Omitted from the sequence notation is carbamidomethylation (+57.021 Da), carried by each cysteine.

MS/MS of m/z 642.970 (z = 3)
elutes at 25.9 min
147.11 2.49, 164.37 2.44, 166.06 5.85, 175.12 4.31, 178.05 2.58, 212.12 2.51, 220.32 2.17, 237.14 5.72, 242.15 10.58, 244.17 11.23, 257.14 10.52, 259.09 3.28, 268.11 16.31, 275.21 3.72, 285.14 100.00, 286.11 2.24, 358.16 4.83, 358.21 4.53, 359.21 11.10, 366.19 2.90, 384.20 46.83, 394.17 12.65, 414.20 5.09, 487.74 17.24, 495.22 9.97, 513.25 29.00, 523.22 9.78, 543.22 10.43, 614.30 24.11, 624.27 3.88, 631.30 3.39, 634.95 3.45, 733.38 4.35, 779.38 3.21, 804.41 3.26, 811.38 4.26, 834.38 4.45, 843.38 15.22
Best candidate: LQEM[Oxidation]SSKTDSATDTTAPK
Est. probability: 90%
Chemical formula: C77H131N21O34S | Monoisotopic mass: 1925.8888 Da | Explained intensity: 16% | Bonds covered: 5 of 17 | Protein: Fatty acid synthase (Fasn, P19096) | Position in protein: 2181-2198 | Organism: Mus musculus | Precursor neutral mass: 1925.888 Da
Interpreted peaks: 147.11: y1 +K; 244.17: y2 +P; 733.38: y7; 804.41: y8 +A; 843.38: y16^2; 242.15: b2 +LQ; 495.22: y10-17^2; 811.38: y16-64^2; 834.38: y16-18^2

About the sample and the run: Sample from Mus musculus. Recorded for this sample: material: primary hepatocytes; genotype: liver-specific Cluh knockout. Proteins were proteolysed with trypsin. Acquisition: HCD on Q Exactive.